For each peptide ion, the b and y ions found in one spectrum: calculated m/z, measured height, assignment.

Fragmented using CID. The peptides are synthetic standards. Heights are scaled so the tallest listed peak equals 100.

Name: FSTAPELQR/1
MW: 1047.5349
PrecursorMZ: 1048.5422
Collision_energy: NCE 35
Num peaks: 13
303.178 4 y2
336.155 2 b3
407.193 4 b4
416.262 100 y3
504.245 4 b5
545.304 9 y4
633.288 6 b6
642.357 85 y5
713.394 70 y6
746.372 9 b7
814.442 38 y7
874.430 12 b8
901.474 21 y8

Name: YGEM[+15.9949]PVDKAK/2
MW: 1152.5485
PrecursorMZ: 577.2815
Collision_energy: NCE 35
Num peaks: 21
218.150 7 y2
221.092 17 b2
329.200 2 y6(2+)
346.245 32 y3
350.135 25 b3
402.718 12 y7(2+)
461.272 15 y4
467.239 11 y8(2+)
468.710 2 b8(2+)
495.750 42 y9(2+)
497.170 53 b4
504.229 7 b9(2+)
560.340 28 y5
657.393 100 y6
693.291 8 b6
804.428 35 y7
808.318 39 b7
933.471 3 y8
936.413 5 b8
990.492 7 y9
1007.450 22 b9

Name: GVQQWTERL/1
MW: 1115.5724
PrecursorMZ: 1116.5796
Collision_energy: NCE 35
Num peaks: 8
413.214 6 b4
599.294 22 b5
700.341 6 b6
704.373 17 y5
829.384 11 b7
832.431 11 y6
960.490 11 y7
985.485 100 b8

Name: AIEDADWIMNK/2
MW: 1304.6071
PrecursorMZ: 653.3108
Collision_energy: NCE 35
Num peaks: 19
185.128 2 b2
261.156 19 y2
314.171 7 b3
392.196 56 y3
429.198 8 b4
500.235 17 b5
505.280 39 y4
561.250 38 y9(2+)
615.262 20 b6
617.792 7 y10(2+)
691.360 28 y5
801.341 33 b7
806.387 47 y6
877.424 22 y7
914.425 55 b8
992.451 51 y8
1045.466 32 b9
1121.493 100 y9
1159.509 11 b10

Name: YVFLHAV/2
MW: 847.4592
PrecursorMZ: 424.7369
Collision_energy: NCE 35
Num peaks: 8
263.139 39 b2
326.182 3 y3
366.197 3 b6(2+)
410.207 4 b3
439.266 6 y4
586.335 100 y5
685.403 3 y6
731.388 2 b6

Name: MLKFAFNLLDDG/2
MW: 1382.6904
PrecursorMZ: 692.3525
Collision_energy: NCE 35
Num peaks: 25
245.132 4 b2
306.093 9 y3
373.227 5 b3
419.177 16 y4
426.725 2 b7(2+)
483.267 10 b8(2+)
520.295 10 b4
532.261 20 y5
539.810 14 b9(2+)
570.290 5 y10(2+)
591.332 43 b5
597.323 53 b10(2+)
626.832 12 y11(2+)
646.304 53 y6
654.836 100 b11(2+)
738.401 32 b6
793.373 27 y7
852.444 18 b7
864.410 5 y8
965.528 40 b8
1011.478 18 y9
1078.612 42 b9
1139.573 19 y10
1193.639 12 b10
1252.657 2 y11

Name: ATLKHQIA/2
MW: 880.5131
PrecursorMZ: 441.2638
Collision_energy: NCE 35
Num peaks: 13
173.092 5 b2
203.139 6 y2
331.198 5 y3
340.198 33 b6(2+)
355.221 13 y6(2+)
396.740 100 b7(2+)
405.745 13 y7(2+)
414.271 3 b4
468.257 3 y4
551.330 4 b5
596.352 6 y5
679.389 14 b6
709.436 6 y6

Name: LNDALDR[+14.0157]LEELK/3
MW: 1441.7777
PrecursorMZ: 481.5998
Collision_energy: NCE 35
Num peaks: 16
228.134 8 b2
260.197 7 y2
343.161 3 b3
389.239 2 y3
401.245 3 y6(2+)
414.198 2 b4
458.759 15 y7(2+)
463.259 14 b8(2+)
515.301 32 y8(2+)
518.282 1 y4
527.282 1 b5
550.819 20 y9(2+)
592.301 5 b10(2+)
608.333 100 y10(2+)
631.366 2 y5
665.354 51 y11(2+)

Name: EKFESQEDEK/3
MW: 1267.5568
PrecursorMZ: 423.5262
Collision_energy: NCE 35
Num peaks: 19
129.576 3 b2(2+)
147.113 3 y1
258.145 13 b2
260.616 5 y4(2+)
276.155 20 y2
311.148 1 b5(2+)
324.645 18 y5(2+)
368.161 20 y6(2+)
375.177 4 b6(2+)
391.182 23 y3
405.213 7 b3
497.212 10 b8(2+)
506.217 8 y8(2+)
520.225 100 y4
534.256 2 b4
570.264 1 y9(2+)
621.288 3 b5
648.284 13 y5
735.316 3 y6